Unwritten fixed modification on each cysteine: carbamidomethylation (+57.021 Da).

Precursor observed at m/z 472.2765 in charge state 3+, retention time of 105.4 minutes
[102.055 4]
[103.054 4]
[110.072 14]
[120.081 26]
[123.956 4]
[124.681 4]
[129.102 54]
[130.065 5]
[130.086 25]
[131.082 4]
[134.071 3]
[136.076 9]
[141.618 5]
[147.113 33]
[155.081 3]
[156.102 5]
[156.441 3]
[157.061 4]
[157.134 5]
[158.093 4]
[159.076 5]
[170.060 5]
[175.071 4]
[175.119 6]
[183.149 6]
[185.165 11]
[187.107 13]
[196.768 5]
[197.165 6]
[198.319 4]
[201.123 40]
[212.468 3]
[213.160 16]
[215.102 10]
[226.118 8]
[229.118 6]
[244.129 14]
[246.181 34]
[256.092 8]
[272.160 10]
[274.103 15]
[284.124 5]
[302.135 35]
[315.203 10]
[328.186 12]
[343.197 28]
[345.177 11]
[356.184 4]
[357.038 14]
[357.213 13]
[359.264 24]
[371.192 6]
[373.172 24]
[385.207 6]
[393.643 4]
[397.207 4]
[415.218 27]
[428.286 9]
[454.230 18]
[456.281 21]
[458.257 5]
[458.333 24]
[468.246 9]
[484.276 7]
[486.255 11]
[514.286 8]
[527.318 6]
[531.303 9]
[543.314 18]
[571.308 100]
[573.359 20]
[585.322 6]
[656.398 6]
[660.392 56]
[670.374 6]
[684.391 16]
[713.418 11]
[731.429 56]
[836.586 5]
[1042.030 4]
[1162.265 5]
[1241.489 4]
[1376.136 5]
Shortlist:
1. DIKDVLASDVLVK (99%)
Modifications: none
Molecular formula: C63H111N15O21
Cleavages seen: 10 of 12
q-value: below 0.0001
Protein match: NAD(P) transhydrogenase, mitochondrial (nnt, A0A8P4GE10)
Residues: 116-128
Observed mass: 1413.808 Da
Marked peaks: y1 147.113 | y2 246.181 | y3 359.264 | y4 458.333 | y5 573.359 | y6 660.392 | y7 731.429 | b2 229.118 | b3 357.213 | b5 571.308 | b6 684.391 | b11(2+) 585.322 | y1-H2O 129.102 | y1-NH3 130.086 | y7-H2O 713.418 | b4-H2O 454.230 | a2 201.123 | a5 543.314 | a6 656.398 | internal AS-CO 131.082 | internal AS 159.076 | internal VL-CO 185.165 | internal DV-CO 187.107 | internal VL 213.160 | internal DV 215.102 | internal KD 244.129 | internal ASD-H2O 256.092 | internal LAS 272.160 | internal ASD 274.103 | internal SDV-H2O 284.124 | internal SDV 302.135 | internal DVL 328.186 | internal KDV 343.197 | internal ASDV 373.172 | internal SDVL 415.218 | internal IKDV 456.281

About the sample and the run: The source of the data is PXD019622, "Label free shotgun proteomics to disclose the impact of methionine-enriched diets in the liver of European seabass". Species: Dicentrarchus labrax. Experimental condition: material: liver; time: 85 days of feeding. The peptides result from digestion with trypsin. Analysis was carried out on Q Exactive.